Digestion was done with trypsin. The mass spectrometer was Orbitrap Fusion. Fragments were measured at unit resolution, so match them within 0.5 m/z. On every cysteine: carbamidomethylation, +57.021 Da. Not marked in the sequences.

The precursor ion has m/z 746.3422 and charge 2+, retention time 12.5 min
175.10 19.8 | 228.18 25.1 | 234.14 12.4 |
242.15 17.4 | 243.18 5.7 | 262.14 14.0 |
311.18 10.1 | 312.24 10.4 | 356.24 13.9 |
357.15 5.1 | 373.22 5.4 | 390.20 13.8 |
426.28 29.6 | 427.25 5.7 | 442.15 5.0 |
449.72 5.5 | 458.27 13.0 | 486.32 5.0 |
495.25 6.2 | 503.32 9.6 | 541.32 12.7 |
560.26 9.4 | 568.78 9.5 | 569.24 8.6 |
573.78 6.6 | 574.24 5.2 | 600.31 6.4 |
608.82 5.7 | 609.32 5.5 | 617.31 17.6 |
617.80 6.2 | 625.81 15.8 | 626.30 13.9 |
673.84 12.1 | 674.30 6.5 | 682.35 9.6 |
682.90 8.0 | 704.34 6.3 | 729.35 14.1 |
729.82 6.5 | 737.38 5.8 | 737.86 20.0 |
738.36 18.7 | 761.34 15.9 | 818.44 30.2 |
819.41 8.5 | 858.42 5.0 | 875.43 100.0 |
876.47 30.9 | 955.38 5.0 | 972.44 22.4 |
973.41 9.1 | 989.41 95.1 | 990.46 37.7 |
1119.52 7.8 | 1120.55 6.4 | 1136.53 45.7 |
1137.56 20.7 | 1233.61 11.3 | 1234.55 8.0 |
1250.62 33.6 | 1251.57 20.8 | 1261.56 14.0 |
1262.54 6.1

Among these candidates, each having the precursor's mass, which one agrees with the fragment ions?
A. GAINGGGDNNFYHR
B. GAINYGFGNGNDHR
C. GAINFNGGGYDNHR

Which one? C, GAINFNGGGYDNHR. Match counts for b and y ions: 9 for A, 13 for B and 20 for C.

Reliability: 99%
Fragment matches: y1 = 175.10; y2 = 312.24; y3 = 426.28; y4 = 541.32; y5 = 704.34; y6 = 761.34; y7 = 818.44; y8 = 875.43; y9 = 989.41; y9 2+ = 495.25; y10 = 1136.53; y10 2+ = 568.78; y11 = 1250.62; y11 2+ = 625.81; y12 2+ = 682.35; b3 = 242.15; b4 = 356.24; b5 = 503.32; b6 = 617.31; b7 = 674.30; y8-NH3 = 858.42; y9-NH3 = 972.44; y10-NH3 = 1119.52; y11-NH3 = 1233.61; b5-NH3 = 486.32; b6-NH3 = 600.31; p-H2O 2+ = 737.38; y3 M+1 = 427.25; y7 M+1 = 819.41; y8 M+1 = 876.47; y9-NH3 M+1 = 973.41; y9 M+1 = 990.46; y10-NH3 M+1 = 1120.55; y10 M+1 = 1137.56; y11-NH3 M+1 = 1234.55; y11 M+1 = 1251.57